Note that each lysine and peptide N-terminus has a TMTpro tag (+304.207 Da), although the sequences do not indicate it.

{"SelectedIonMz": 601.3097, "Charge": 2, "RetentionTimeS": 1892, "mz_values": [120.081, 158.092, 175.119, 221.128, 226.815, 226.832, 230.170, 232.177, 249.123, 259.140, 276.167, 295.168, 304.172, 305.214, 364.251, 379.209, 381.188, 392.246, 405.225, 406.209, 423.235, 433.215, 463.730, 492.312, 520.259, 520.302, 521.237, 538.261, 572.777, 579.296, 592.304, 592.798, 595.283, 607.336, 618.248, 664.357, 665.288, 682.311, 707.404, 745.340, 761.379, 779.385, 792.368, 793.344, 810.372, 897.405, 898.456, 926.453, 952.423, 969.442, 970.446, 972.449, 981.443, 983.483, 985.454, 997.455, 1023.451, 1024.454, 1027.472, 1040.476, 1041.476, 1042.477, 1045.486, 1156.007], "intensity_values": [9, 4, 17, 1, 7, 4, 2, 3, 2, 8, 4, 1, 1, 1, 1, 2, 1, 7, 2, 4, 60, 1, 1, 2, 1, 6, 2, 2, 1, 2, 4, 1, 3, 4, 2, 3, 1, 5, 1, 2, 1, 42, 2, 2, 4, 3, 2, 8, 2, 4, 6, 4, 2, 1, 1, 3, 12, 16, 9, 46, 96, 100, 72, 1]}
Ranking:
* SQSGDFTR | near certain, 99%
Monoisotopic mass: 1200.6060 Da
Backbone bonds with an ion: 7 of 7
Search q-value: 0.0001
Identified fragments: 120.08 imm. F | 158.09 y1-NH3 | 175.12 y1 | 259.14 y2-NH3 | 276.17 y2 | 305.21 intact tag | 364.25 a1 | 392.25 b1 | 405.23 y3-H2O | 406.21 y3-NH3 | 423.24 y3 | 492.31 a2 | 520.30 b2 | 521.24 y4-NH3 | 538.26 y4 | 592.30 precursor-H2O²⁺ | 592.80 precursor-NH3²⁺ | 595.28 y5 | 607.34 b3 | 664.36 b4 | 665.29 y6-NH3 | 682.31 y6 | 761.38 b5-H2O | 779.39 b5 | 792.37 y7-H2O | 793.34 y7-NH3 | 810.37 y7 | 898.46 a6 | 926.45 b6

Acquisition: Cleavage enzyme: trypsin. Instrument: Orbitrap Fusion Lumos.